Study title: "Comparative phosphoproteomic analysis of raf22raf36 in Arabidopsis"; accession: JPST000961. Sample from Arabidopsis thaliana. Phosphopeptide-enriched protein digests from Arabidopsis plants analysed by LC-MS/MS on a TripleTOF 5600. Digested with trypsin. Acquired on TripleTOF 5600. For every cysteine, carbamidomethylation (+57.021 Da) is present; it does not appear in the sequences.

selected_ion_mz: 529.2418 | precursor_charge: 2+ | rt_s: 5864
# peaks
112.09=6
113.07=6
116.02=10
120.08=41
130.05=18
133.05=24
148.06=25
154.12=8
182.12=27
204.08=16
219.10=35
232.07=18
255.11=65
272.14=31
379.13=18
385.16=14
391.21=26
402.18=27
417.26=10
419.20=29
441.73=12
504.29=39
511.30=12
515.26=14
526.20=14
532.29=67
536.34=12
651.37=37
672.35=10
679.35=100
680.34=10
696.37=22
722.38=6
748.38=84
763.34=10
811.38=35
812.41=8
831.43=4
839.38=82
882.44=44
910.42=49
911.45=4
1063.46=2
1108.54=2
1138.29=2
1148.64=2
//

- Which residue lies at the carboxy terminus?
  E, glutamate.

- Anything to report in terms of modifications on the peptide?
  No, none to report.

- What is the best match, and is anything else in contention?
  {"DRFLFCAE": "secure, 99%"}

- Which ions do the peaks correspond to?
  120.08 immonium F, 130.05 y1-H2O, 148.06 y1, 219.10 y2, 232.07 internal CA, 255.11 b2-NH3, 272.14 b2, 379.13 y3, 391.21 a3, 402.18 b3-NH3, 417.26 internal RFL, 419.20 b3, 504.29 a4, 515.26 b4-NH3, 526.20 y4, 532.29 b4, 679.35 b5, 839.38 b6, 910.42 b7

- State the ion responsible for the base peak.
  The signal at m/z 679.35 is annotated b5: the first 5 residues (DRFLF), charge 1+.

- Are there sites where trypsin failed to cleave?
  The chain stayed uncut after R2, which makes 1.